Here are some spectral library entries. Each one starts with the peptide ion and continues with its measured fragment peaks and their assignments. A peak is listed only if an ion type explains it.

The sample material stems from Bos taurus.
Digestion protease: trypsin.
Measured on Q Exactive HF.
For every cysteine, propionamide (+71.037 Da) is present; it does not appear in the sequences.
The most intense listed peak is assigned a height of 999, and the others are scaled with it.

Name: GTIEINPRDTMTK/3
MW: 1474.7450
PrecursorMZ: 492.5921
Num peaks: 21
102.056 145 immonium E
129.103 559 y1-H2O
130.087 191 y1-NH3
131.082 515 a2
141.066 182 b2-H2O
147.113 485 y1
159.076 330 b2
187.144 272 internal-TI-CO
197.128 149 internal-TI-H2O
215.140 373 internal-TI
243.135 343 internal-IE
248.160 146 y2
254.150 225 b3-H2O
481.742 174 y8^2
486.589 173 p-H2O^3
538.285 663 y9^2
593.800 376 y10-H2O^2
602.802 999 y10^2
659.346 485 y11^2
848.427 197 y7
962.475 243 y8
Assignment confidence: 90%

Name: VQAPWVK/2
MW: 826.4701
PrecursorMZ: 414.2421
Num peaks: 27
70.066 22 immonium P
72.081 999 immonium V
84.045 12 immonium Q-NH3
84.081 32 immonium K-NH3
129.102 41 y1-H2O
130.086 30 y1-NH3
141.102 17 internal-AP-CO
147.113 70 y1
159.092 25 immonium W
169.097 19 internal-AP
200.103 13 internal-QA
200.139 16 a2
211.108 113 b2-NH3
228.134 226 b2
246.181 57 y2
256.145 19 internal-PW-CO
265.160 44 y4^2
284.139 79 internal-PW
299.172 22 b3
355.175 69 internal-APW
383.207 48 internal-PWV
432.261 42 y3
454.243 45 internal-APWV
529.312 140 y4
600.349 199 y5
711.381 70 y6-NH3
728.409 26 y6
Assignment confidence: 99%

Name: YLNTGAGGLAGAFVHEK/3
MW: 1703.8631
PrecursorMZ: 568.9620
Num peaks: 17
120.081 262 immonium F
129.103 139 y1-H2O
136.076 999 immonium Y
147.113 117 y1
188.103 94 internal-NT-CO
216.098 183 internal-NT
228.133 102 internal-LN
249.160 631 a2
277.154 171 b2
413.213 215 y3
512.279 124 y4
659.348 150 y5
716.340 87 b8-H2O
717.322 79 b8-NH3
787.407 290 y7
858.438 400 y8
1085.568 150 y11
Assignment confidence: 99%

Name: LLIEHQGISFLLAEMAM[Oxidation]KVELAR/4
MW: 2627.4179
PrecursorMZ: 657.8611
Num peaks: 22
185.127 176 internal-LA
199.180 999 a2
207.112 143 internal-SF-CO
227.175 477 b2
235.108 192 internal-SF
246.158 132 y2
266.123 155 internal-HQ
314.169 152 internal-LAE
487.272 154 b9-H2O^2
488.277 281 y4
532.775 238 y9^2
587.344 232 y5
600.820 336 y11-CH4SO^2
632.822 610 y11^2
689.367 715 y12^2
801.427 169 y21^3
869.524 215 y8-CH4SO
933.506 283 y8
948.016 144 y17^2
991.543 143 b9
1121.602 194 b10-NH3
1193.607 168 y10
Assignment confidence: 90%
Other contenders: LLIEHQGISFLLAEM[Oxidation]AMKVELAR 5%

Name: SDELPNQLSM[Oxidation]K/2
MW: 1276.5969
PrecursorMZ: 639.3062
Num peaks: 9
147.113 121 y1
175.071 134 a2
185.056 120 b2-H2O
203.066 908 b2
332.109 999 b3
381.181 159 y3
417.211 235 y7^2
769.418 595 y7-CH4SO
833.417 835 y7
Assignment confidence: 99%